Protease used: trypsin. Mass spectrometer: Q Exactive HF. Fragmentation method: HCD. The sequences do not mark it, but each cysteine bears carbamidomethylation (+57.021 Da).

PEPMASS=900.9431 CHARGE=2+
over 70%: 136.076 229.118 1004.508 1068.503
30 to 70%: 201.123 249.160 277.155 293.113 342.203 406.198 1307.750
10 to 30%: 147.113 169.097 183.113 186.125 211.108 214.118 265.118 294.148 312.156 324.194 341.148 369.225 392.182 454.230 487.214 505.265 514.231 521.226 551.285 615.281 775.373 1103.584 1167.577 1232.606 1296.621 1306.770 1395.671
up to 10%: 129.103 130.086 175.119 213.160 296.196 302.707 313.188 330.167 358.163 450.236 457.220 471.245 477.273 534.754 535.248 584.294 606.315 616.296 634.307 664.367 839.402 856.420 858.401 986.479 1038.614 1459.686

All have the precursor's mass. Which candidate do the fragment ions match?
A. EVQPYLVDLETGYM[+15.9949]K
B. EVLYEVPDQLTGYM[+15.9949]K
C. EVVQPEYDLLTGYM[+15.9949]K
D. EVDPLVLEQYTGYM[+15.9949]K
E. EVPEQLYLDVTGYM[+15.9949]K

Answer: B
Count the b and y ions that match: 7 for A, 15 for B, 6 for C, 6 for D and 6 for E.

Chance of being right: 99%
Assigned peaks:
129.103 y1-H2O
130.086 y1-NH3
136.076 Imm-Y
147.113 y1
201.123 a2
211.108 b2-H2O
213.160 internal-VL
229.118 b2
249.160 internal-LY-CO
265.118 internal-YE-CO
277.155 internal-LY
293.113 internal-YE
294.148 y2
312.156 internal-VPD
324.194 b3-H2O
341.148 internal-PDQ
342.203 b3
392.182 internal-YEV
406.198 internal-LYE
450.236 y4-CH4SO
454.230 internal-PDQL
477.273 a4
505.265 b4
514.231 y4
534.754 y9++
551.285 y5-CH4SO
584.294 y10++
606.315 a5
615.281 y5
616.296 b5-H2O
634.307 b5
664.367 y6-CH4SO
839.402 y7-NH3
856.420 y7
1004.508 y9-CH4SO
1068.503 y9
1167.577 y10
1296.621 y11
1395.671 y12-CH4SO
1459.686 y12